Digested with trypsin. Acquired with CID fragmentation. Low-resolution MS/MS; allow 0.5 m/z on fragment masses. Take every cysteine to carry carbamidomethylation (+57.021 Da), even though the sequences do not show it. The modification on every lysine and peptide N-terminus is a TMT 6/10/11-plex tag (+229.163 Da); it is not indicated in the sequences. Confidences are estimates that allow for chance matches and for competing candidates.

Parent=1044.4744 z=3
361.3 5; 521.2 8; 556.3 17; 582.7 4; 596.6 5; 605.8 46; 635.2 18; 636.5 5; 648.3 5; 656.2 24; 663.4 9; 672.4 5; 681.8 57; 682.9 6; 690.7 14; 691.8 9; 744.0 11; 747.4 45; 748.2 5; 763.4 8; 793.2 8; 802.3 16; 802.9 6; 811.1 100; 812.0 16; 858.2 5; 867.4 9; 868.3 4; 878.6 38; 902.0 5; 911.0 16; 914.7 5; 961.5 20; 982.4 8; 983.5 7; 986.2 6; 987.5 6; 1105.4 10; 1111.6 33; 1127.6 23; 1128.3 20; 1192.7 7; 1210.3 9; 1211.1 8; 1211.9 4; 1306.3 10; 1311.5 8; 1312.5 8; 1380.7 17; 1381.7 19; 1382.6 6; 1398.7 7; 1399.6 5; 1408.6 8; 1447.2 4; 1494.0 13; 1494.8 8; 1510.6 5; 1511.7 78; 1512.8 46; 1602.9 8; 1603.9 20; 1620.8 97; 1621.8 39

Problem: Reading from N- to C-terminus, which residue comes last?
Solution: Arginine [R].

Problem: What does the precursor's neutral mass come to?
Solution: Computed: 3130.401 Da. Method: (m/z − 1.00728) × 3.

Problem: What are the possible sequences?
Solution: FNGDFGDEVTSIPDSESNLDQNCVSR
Probability correct: 99%

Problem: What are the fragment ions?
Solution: y3 at 361.3 | y4 at 521.2 | b8 2+ at 556.3 | b9 2+ at 605.8 | y5 at 635.2 | b4 at 663.4 | y6 at 763.4 | y14 2+ at 811.1 | b6 or y15 2+ at 867.4 | y7 at 878.6 | y16-H2O 2+ at 902.0 | y16 2+ at 911.0 | y17 2+ or b16-H2O 2+ at 961.5 | b7 at 982.4 | y9 at 1105.4 | b8 at 1111.6 | b19 2+ at 1127.6 | b22 2+ at 1306.3 | b10 at 1311.5 | b11-H2O at 1380.7 | b11-NH3 at 1381.7 | b11-NH3 isotope at 1382.6 | b11 at 1398.7 | b11 isotope at 1399.6 | y12 at 1408.6 | b12-H2O at 1494.0 | b12 at 1511.7 | b12 isotope at 1512.8 | y14 at 1620.8 | y14 isotope at 1621.8

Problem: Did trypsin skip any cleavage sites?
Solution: None present.

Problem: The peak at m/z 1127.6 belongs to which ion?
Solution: At m/z 1127.6 the ion is b19 2+, which denotes the first 19 residues (FNGDFGDEVTSIPDSESNL), charge 2+.

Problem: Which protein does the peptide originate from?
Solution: Phosphatidylinositol-3,5-bisphosphate 3-phosphatase MTMR3 (Mtmr3, Q8K296, Mus musculus), residues 1065 to 1090.